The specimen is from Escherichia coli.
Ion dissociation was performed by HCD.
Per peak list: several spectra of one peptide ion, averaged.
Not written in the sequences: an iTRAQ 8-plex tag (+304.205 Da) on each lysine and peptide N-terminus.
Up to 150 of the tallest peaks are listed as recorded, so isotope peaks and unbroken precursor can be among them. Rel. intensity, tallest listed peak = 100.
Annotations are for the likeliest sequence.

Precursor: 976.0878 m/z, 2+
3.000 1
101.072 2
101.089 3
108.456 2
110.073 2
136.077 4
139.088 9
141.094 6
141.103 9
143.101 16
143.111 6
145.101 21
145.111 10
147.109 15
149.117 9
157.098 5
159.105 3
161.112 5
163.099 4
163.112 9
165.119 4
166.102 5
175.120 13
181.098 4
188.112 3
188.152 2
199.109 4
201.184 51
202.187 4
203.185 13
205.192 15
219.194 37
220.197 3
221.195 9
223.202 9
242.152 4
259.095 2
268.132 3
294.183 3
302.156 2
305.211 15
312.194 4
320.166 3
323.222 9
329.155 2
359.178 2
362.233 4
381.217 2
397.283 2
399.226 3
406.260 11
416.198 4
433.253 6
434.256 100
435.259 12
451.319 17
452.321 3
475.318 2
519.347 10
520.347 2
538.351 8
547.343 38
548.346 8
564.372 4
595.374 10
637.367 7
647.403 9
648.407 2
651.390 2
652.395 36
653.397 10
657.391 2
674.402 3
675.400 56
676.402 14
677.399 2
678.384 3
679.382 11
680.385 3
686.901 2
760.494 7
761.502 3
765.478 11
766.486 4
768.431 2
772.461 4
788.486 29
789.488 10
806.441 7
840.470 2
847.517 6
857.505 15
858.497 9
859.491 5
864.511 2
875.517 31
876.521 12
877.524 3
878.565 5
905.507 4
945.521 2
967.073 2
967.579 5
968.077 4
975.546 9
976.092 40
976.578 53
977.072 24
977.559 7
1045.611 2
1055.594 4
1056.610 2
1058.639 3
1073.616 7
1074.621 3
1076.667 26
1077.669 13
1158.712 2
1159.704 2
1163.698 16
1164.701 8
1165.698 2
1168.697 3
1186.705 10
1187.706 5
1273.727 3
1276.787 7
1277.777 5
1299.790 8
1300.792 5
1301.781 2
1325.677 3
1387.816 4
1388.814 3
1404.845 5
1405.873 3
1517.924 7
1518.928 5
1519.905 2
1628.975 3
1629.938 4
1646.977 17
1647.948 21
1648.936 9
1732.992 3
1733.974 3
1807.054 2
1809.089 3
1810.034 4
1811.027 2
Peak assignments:
434.256  b1
675.400  b3
976.578  prec 2+ 13C
976.092  prec 2+
547.343  b2
652.395  y4
875.517  b5
788.486  b4
1076.667  y8
977.072  prec 2+ 13C2
451.319  y1
1163.698  y9
305.211  intact tag
857.505  b5-H2O
676.402  b3 13C
1077.669  y8 13C
435.259  b1 13C
876.521  b5 13C
765.478  y5
406.260  a1
595.374  y3
789.488  b4 13C
653.397  y4 13C
1186.705  b8
519.347  a2
647.403  a3
858.497  b5-NH3
1299.790  b9
1164.701  y9 13C
538.351  y2
548.346  b2 13C
1276.787  y10
760.494  a4
1073.616  b7
977.559  prec 2+ 13C3
1517.924  y12
847.517  a5
878.565  y6
1518.928  y12 13C
1187.706  b8 13C
1404.845  y11
1300.792  b9 13C
1277.777  y10 13C
967.579  prec-NH3 2+
859.491  b5-NH3 13C
968.077  prec-NH3 2+ 13C
1387.816  y11-NH3
312.194  internal PTL
766.486  y5 13C
181.098  internal PT-H2O
242.152  internal IQ
199.109  internal PT
1168.697  b8-H2O
294.183  internal PTL-H2O
399.226  internal LSPT
877.524  b5 13C2
1074.621  b7 13C
761.502  a4 13C
452.321  y1 13C
1388.814  y11-NH3 13C
1158.712  a8
101.072  imm. Q
677.399  b3 13C2
520.347  y2-H2O
657.391  b3-H2O
648.407  a3 13C
1159.704  a8 13C
1301.781  b9 13C2
1165.698  y9 13C2
1045.611  a7
Candidate: EIQLSPTLIGGSK
Estimated confidence: 99%
PTMs: only the fixed ones
Calculated monoisotopic mass: 1950.1611 Da
Bonds covered: 11 of 12
Protein's organism: Escherichia coli